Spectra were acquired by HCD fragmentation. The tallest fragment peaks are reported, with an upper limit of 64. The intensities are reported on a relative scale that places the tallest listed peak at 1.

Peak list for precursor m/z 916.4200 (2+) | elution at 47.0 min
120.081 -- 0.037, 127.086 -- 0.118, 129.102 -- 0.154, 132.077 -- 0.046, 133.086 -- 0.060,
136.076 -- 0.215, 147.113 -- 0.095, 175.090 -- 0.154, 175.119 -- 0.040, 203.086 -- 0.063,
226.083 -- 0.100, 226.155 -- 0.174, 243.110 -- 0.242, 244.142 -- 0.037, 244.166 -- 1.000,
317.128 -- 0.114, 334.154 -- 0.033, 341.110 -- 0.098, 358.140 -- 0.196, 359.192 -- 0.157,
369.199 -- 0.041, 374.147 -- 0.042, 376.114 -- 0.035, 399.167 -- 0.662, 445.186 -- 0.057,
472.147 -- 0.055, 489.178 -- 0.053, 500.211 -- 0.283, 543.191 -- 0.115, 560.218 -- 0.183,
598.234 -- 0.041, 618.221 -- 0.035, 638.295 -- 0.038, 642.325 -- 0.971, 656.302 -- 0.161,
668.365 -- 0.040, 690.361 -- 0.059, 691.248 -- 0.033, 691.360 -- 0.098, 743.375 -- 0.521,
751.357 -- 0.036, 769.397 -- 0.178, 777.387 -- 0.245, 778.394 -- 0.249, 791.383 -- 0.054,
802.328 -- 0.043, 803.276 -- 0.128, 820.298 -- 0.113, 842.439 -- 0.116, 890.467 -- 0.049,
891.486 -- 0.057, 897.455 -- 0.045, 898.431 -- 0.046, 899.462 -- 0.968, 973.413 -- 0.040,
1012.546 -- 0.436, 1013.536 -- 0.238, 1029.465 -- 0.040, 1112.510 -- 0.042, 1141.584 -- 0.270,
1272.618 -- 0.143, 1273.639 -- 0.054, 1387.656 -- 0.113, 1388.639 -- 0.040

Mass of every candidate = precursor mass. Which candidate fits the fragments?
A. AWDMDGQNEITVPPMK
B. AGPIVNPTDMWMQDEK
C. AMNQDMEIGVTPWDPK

Best fit: C

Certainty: almost certain
Fragment matches:
147.113: y1
244.166: y2
359.192: y3
642.325: y5
743.375: y6
842.439: y7
899.462: y8
1012.546: y9
1141.584: y10
1272.618: y11
1387.656: y12
203.086: b2
317.128: b3
445.186: b4
560.218: b5
691.248: b6
820.298: b7
129.102: y1-H2O
226.155: y2-H2O
543.191: b5-NH3
803.276: b7-NH3
175.090: a2
243.110: NQ internal
374.147: MNQ internal
376.114: DME internal
399.167: PWD internal
489.178: MNQD internal
500.211: TPWD internal